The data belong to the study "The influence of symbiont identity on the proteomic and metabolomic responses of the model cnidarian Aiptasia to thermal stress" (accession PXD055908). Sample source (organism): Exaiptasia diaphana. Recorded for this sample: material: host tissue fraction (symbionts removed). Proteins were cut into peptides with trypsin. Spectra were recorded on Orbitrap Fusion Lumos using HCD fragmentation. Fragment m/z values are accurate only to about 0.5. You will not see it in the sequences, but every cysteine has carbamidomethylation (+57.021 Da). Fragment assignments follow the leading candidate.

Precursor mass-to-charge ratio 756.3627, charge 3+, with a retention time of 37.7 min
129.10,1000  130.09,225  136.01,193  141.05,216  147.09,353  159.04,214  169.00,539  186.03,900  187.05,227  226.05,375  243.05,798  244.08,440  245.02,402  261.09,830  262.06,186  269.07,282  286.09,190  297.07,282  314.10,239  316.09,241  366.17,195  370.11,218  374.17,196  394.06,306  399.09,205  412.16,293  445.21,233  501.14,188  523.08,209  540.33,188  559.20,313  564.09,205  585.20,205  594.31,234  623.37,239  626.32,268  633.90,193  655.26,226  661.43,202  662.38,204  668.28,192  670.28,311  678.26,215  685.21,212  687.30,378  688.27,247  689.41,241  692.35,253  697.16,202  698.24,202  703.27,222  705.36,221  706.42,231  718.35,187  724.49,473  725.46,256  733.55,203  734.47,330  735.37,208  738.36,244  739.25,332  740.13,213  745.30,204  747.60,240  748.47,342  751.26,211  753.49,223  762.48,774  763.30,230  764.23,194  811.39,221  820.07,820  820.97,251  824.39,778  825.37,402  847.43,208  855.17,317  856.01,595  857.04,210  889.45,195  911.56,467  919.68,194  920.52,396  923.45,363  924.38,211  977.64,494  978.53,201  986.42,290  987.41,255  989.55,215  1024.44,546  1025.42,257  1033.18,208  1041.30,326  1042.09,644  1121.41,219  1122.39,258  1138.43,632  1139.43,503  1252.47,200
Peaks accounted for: y1 +K = 147.09 | y2 +N = 261.09 | y3 +I = 374.17 | y4 +A = 445.21 | y5 +N = 559.20 | y6 +Q = 687.30 | y7 +H = 824.39 | y8 +V = 923.45 | y9 +T = 1024.44 | y10 +N = 1138.43 | y11^2 +I = 626.32 | y13^2 +SA = 705.36 | y15^2 +GG = 762.48 | y16^2 +D = 820.07 | y19^2 +DEA = 977.64 | y21^2 +GA = 1041.30 | b2 +GQ = 186.03 | b3 +G = 243.05 | b4 +A = 314.10 | y1-H2O = 129.10 | b2-NH3 = 169.00 | b3-NH3 = 226.05 | b4-NH3 = 297.07 | a4 = 286.09 | b18^2 or y17^2 = 855.17 | y7 M+1 = 825.37 | y8 M+1 = 924.38 | y9 M+1 = 1025.42 | y10 M+1 = 1139.43
Plausible peptides: {"GQGADEADGGSAINTVHQNAINK": "near certain, 99%"}
Modifications: none
Calculated mass: 2266.0574 Da
Error: +3.9 ppm
Matched intensity: 43%
Bond coverage: 17 of 22
Species: Exaiptasia diaphana
Measured neutral mass: 2266.066 Da
Residues whose order the peaks leave open: G1-Q2, D5-A7, S11-A12